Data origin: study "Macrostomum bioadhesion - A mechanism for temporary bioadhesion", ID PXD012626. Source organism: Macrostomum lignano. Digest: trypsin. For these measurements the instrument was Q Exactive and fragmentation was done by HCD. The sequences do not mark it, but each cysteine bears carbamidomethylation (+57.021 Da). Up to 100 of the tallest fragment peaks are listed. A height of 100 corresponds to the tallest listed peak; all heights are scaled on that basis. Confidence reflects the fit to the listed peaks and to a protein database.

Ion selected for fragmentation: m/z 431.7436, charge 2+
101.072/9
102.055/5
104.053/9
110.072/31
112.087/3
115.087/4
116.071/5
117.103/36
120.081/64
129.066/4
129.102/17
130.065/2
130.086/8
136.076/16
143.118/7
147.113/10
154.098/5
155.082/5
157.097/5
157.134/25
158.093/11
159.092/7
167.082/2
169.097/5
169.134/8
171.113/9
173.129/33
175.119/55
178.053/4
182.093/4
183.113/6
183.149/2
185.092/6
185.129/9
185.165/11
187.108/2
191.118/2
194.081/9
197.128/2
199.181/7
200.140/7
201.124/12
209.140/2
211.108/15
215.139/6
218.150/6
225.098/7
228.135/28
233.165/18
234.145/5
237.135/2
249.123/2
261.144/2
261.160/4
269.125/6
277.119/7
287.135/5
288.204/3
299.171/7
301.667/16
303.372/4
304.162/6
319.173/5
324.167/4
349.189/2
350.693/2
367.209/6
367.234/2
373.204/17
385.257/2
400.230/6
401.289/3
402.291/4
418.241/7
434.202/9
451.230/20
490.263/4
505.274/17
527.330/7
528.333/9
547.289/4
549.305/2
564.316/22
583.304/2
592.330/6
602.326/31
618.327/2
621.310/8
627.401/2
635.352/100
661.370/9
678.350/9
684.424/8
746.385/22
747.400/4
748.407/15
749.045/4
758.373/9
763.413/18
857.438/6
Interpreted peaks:
101.072  imm. Q
102.055  imm. E
112.087  imm. R-NH3
120.081  imm. F
158.093  y1-NH3
175.119  y1
200.140  a2
211.108  b2-NH3
228.135  b2
287.135  y2-NH3
299.171  b3
304.162  y2
373.204  y6-H2O 2+
434.202  y3-NH3
451.230  y3
547.289  y4-NH3
564.316  y4
618.327  y5-NH3
635.352  y5
746.385  y6-NH3
763.413  y6
Match: VQALFER, 99%
Modified residues: none; Molecular formula: C39H63N11O11; Calculated mass: 861.4709 Da; Mass error: +2.1 ppm; Matched intensity: 41%; Bond coverage: 6 of 6